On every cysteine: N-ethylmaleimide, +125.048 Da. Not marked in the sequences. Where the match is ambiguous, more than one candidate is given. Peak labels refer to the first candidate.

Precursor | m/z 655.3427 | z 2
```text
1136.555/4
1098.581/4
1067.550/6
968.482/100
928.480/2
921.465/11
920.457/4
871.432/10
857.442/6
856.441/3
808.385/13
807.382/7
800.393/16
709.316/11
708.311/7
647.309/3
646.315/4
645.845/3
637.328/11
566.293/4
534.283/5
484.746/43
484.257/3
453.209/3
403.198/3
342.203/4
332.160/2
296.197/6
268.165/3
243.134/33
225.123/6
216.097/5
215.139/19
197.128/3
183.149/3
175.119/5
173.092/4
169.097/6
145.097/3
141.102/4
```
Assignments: 175.119 is y1 +R, 453.209 is y3 +YD, 566.293 is y4 +L, 637.328 is y5 +A, 800.393 is y6 +Y, 871.432 is y7 +A, 968.482 is y8 +P, 484.746 is y8++, 1067.550 is y9 +V, 534.283 is y9++, 243.134 is b2 +EL, 342.203 is b3 +V, 225.123 is b2-H2O, 215.139 is a2, 141.102 is int PA-CO, 169.097 is int PA, 197.128 is int VP, 268.165 is int VPA, 332.160 is int PAY, 403.198 is int PAYA
Rank 1: ELVPAYALYDR
Match confidence: secure, 99%
Precursor error: -0.4 ppm
Intensity explained: 73%
Bond coverage: 8 of 10
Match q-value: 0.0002
Precursor neutral mass: 1308.671 Da

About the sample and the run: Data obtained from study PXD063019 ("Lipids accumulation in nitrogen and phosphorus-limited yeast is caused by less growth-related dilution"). Species listed for the study: Yarrowia lipolytica and Rhodotorula toruloides. Recorded for this sample: strain: IFO0880; material: cells; method: label-free data-dependent acquisition, Orbitrap Fusion Lumos. The digestion used trypsin. Acquired with HCD fragmentation.